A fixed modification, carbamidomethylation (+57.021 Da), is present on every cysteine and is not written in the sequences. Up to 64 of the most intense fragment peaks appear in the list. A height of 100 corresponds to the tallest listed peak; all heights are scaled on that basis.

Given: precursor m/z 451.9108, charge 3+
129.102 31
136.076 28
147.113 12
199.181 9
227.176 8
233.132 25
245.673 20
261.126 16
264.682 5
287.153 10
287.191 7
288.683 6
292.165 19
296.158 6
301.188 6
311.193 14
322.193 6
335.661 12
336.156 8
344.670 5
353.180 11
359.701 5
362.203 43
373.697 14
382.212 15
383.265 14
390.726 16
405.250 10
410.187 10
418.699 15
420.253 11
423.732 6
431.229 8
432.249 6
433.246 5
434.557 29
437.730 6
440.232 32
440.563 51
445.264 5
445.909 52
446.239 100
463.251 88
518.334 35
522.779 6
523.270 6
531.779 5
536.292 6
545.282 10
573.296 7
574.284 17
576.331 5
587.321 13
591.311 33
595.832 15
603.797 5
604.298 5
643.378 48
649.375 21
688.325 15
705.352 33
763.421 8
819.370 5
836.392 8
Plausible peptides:
1. YKLIMNQTSQK	confident, 99%
Modifications: none | Elemental formula: C59H100N16O18S | Theoretical neutral mass: 1352.7122 Da | Precursor error: -1.2 ppm | Share of listed intensity explained: 65% | Bond coverage: 9 of 10 | Precursor neutral mass: 1352.711 Da | Stretches of unproven order: S9-Q10
Peak labels: b7++ (446.239), y4+ (463.251), precursor-H2O+++ (445.909), y3+ (362.203), b4+ (518.334), y6+ (705.352), y5+ (591.311), y1-H2O+ (129.102), immonium Y (136.076), b5+ (649.375), b2+ (292.165), y5-NH3+ (574.284), y6-NH3+ (688.325), b6++ (382.212), y7++ (418.699), y10++ (595.832), b6-NH3++ (373.697), y10-NH3++ (587.321), y1+ (147.113), y6++ (353.180), y7-NH3++ (410.187), b3+ (405.250), y5-H2O++ (287.153), internal LI-CO (199.181), internal LI (227.176), b6+ (763.421), y7+ (836.392), y5-H2O+ (573.296), y5++ (296.158), y9-NH3++ (523.270), b7-NH3++ (437.730), y9-H2O++ (522.779), y9++ (531.779), y7-NH3+ (819.370), y6-NH3++ (344.670)

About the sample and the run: The sample: run type: standard. For these spectra the fragmentation method was HCD. Material: synthetic peptides.